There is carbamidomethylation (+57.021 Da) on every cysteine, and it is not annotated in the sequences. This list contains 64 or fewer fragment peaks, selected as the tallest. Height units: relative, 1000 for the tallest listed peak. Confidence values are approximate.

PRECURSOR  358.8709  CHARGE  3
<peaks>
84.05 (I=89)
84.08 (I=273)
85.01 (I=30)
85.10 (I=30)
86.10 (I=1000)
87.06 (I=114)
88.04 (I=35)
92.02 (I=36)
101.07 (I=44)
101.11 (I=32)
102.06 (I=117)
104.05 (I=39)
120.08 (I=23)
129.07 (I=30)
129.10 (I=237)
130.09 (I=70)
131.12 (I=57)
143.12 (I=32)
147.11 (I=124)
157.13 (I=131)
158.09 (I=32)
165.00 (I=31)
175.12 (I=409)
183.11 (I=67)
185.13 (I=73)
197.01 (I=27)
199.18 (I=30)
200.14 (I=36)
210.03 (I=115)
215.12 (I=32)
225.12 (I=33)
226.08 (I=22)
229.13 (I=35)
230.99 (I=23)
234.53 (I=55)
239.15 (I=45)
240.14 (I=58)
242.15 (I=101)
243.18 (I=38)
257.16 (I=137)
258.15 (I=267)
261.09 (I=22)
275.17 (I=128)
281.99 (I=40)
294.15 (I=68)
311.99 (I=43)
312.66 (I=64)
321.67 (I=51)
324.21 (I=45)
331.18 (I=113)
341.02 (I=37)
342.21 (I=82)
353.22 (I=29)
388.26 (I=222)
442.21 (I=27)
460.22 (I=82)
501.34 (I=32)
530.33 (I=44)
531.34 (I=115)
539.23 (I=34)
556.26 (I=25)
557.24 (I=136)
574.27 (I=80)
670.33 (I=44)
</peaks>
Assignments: 147.11 [y1 +K], 275.17 [y2 +Q], 388.26 [y3 +L], 501.34 [y4 +L], 200.14 [b2 +KA], 331.18 [b3 +M], 460.22 [b4 +E], 574.27 [b5 +N], 129.10 [y1-H2O], 130.09 [y1-NH3], 257.16 [y2-H2O], 258.15 [y2-NH3], 183.11 [b2-NH3], 442.21 [b4-H2O], 556.26 [b5-H2O], 557.24 [b5-NH3], 670.33 [b6-NH3], 101.11 [a1], 242.15 [internal-LQ], 261.09 [internal-ME], 84.05 [imm(E-H2O)], 84.08 [imm(K-NH3)], 86.10 [imm(L/I)], 87.06 [imm(N)], 101.07 [imm(Q)], 102.06 [imm(E)], 104.05 [imm(M)]
Peptide call: KAMENLLQK [0.99]
PTMs: none | Molecular formula: C46H83N13O14S | Calculated mass: 1073.5903 Da | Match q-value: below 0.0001 | Stretches of unproven order: K1-A2

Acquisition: Digestion enzyme: trypsin. The data come from Q Exactive.